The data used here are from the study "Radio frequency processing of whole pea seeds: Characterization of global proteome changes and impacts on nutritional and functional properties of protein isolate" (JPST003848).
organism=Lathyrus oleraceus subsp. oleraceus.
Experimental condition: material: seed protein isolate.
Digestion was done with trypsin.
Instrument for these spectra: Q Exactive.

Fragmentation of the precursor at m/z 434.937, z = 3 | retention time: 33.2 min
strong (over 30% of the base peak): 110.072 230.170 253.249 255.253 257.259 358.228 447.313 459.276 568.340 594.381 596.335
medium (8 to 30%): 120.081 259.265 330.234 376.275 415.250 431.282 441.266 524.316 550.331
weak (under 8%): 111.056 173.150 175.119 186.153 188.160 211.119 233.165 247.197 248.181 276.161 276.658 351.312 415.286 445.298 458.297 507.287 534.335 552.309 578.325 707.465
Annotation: 568.34: a3, 110.07: immonium H, 459.28: b2, 596.34: b3, 594.38: y3, 358.23: b1, 447.31: y2, 230.17: whole tag, 376.28: y1, 441.27: b2-18, 431.28: a2, 120.08: immonium F, 330.23: a1, 707.47: y4, 578.33: b3-18
Possible sequences:
1) [TMT6plex]-QTHIFAK[TMT6plex] - secure, 99%
Modified residues: a TMT 6/10/11-plex tag on the N-terminus and a TMT 6/10/11-plex tag on K7 | Molecular formula: C55[13C]8H101N13[15N]2O14 | Explained intensity: 63% | Protein: Pyruvate kinase (KIW84_064783, A0A9D5A6L6) | Protein positions: 249-255 | Species: Pisum sativum | Observed mass: 1301.789 Da | Stretches of unproven order: none